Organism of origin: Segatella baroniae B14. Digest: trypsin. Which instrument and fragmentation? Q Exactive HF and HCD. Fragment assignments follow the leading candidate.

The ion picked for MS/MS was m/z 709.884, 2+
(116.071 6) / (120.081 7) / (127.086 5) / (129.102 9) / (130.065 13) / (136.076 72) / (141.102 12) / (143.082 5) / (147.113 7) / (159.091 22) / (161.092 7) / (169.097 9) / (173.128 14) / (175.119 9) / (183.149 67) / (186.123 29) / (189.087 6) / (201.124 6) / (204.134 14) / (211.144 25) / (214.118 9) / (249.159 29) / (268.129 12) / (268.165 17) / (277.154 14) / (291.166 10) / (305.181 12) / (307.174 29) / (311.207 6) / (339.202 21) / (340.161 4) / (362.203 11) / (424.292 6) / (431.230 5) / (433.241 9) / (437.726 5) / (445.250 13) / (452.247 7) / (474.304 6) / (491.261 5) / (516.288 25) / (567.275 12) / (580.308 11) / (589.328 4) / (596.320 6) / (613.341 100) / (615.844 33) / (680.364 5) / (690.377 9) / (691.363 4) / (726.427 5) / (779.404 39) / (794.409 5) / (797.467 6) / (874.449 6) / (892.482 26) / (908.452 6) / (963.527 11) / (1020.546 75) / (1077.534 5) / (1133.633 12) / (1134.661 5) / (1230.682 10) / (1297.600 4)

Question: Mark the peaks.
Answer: [(147.113, "y1 +K"), (204.134, "y2 +G"), (291.166, "y3 +S"), (362.203, "y4 +A"), (433.241, "y5 +A"), (580.308, "y6 +F"), (779.404, "y8 +AQ"), (892.482, "y9 +I"), (963.527, "y10 +A"), (1020.546, "y11 +G"), (1133.633, "y12 +I"), (1230.682, "y13 +P"), (615.844, "y13++"), (189.087, "b2 +ST"), (129.102, "y1-H2O"), (186.123, "y2-H2O"), (268.129, "b3-H2O"), (161.092, "a2"), (268.165, "int PIG"), (339.202, "int PIGA"), (120.081, "imm F")]

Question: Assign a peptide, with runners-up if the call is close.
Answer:
- STPIGAIAQFAASGK, firm, 99%
Apparently also in the isolation window: LYATLNNWNENNLDFTGK [z=3] - b2 277.154, y3 305.181, y4 452.247, y5 567.275, y6 680.364, y7 794.409, y8 908.452